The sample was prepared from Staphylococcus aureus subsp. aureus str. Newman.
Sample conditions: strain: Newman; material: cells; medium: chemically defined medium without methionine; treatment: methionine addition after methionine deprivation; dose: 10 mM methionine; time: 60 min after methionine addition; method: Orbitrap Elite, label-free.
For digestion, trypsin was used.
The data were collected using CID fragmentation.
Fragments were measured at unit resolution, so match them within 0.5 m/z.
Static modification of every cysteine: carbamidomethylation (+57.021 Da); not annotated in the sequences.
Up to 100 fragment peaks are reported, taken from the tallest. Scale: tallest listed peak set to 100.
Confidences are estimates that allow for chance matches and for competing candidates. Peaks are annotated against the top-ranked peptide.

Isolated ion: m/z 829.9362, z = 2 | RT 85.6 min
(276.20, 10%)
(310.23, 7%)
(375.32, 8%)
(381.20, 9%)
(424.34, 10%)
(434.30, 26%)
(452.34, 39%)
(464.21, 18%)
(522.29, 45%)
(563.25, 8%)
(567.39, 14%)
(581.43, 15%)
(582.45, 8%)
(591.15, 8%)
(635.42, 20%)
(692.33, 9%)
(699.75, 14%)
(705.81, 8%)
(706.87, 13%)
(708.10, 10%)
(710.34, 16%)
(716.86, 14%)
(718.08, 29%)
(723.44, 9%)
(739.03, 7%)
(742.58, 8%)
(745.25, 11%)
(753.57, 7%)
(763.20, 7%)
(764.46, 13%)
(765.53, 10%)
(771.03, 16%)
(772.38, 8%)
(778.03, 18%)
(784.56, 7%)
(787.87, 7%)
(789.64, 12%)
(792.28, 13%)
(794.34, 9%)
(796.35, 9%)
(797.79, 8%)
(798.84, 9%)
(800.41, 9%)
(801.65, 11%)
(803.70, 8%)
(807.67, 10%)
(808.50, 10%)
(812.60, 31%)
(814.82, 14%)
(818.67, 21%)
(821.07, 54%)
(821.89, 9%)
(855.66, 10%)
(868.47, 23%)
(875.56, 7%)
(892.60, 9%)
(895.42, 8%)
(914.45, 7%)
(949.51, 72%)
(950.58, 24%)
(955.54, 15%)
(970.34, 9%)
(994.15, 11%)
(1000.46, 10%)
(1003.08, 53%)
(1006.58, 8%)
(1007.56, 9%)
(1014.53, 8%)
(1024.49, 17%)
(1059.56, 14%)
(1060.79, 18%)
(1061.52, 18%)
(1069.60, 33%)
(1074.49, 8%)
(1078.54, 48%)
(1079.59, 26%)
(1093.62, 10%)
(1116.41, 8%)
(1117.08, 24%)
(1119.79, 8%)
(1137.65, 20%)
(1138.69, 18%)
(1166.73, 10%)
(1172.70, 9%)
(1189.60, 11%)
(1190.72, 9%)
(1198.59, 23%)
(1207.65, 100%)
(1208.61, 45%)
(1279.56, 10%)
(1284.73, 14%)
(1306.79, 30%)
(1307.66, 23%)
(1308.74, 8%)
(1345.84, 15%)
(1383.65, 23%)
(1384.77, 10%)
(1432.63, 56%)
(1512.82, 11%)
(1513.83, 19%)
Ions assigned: 1207.65 = y(10), 949.51 = y(8), 821.07 = p-H2O 2+, 1078.54 = y(9), 1208.61 = y(10) M+1, 522.29 = y(4), 452.34 = b(4), 1306.79 = y(11), 718.08 = y(12) 2+, 1079.59 = y(9) M+1, 434.30 = b(4)-H2O, 950.58 = y(8) M+1, 1307.66 = y(11) M+1, 1137.65 = b(10), 635.42 = y(5), 1138.69 = b(10) M+1, 1061.52 = y(9)-NH3, 1024.49 = b(9), 710.34 = b(6), 581.43 = b(5), 1284.73 = b(11), 764.46 = y(6), 1512.82 = b(13), 1189.60 = y(10)-H2O, 424.34 = a(4), 276.20 = y(2), 892.60 = y(7), 1190.72 = y(10)-H2O M+1, 1007.56 = b(9)-NH3, 895.42 = b(8), 1119.79 = b(10)-H2O, 375.32 = y(3), 1006.58 = b(9)-H2O, 875.56 = y(7)-NH3
Interpretation: (pyro)-QIKVEEGQEIFVEK
ID confidence: 99%
PTMs: cyclisation to pyroglutamate on the N-terminus; Molecular formula: C75H119N17O25; Theoretical neutral mass: 1657.8563 Da; Matched intensity: 48%; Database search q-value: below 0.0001; Neutral mass: 1657.858 Da; Stretches of unproven order: Q1-I2